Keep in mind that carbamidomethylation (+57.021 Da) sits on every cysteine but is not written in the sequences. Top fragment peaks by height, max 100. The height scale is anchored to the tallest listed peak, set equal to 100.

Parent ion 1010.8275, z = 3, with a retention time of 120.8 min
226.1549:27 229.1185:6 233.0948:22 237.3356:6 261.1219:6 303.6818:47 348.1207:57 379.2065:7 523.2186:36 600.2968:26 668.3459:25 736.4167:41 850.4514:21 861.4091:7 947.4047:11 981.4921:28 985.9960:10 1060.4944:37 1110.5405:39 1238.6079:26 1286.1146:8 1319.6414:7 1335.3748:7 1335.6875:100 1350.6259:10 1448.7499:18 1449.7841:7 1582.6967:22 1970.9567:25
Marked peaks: internal-PK at 226.1549, internal-DI at 229.1185, b2 at 233.0948, internal-PY at 261.1219, b3 at 348.1207, y3 at 379.2065, internal-PYFD at 523.2186, y11^2 at 668.3459, y6 at 736.4167, y7 at 850.4514, b9 at 947.4047, y8 at 981.4921, y16^2 at 985.9960, b10 at 1060.4944, y9 at 1110.5405, y11 at 1335.6875, y12 at 1448.7499, b14 at 1582.6967, y16 at 1970.9567
Peptide call: TMDIGGDKELPYFDLPKEMNPFLGFR [0.90]
Elemental formula: C139H208N32O40S2
Precursor mass error: -2.0 ppm
Share of listed intensity explained: 78%
Bonds covered: 11 of 25
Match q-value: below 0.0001
Protein's organism: Streptococcus mutans
Order not fixed by the main ion series: T1-M2, I4-E9, P11-D14, P16-K17, P21-L23, G24-R26

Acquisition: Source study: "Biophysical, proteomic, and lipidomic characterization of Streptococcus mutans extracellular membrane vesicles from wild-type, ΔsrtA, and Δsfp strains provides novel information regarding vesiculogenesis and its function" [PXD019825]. Biological source: Streptococcus mutans serotype C. Streptococcus mutans wild type and deletion mutants of sortase A and the 4'-phosphopantetheinyl transferase Sfp were compared. These runs are the proteomes of cytoplasmic membrane preparations from each strain. The design tests how the gene deletions change the membrane proteome. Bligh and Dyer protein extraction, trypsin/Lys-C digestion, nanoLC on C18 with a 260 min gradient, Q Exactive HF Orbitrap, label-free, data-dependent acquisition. Recorded for this sample: material: cytoplasmic membrane; medium: Terleckyj defined medium; genotype: wild type. Protease: trypsin. The mass spectrometer used for acquisition was Q Exactive HF.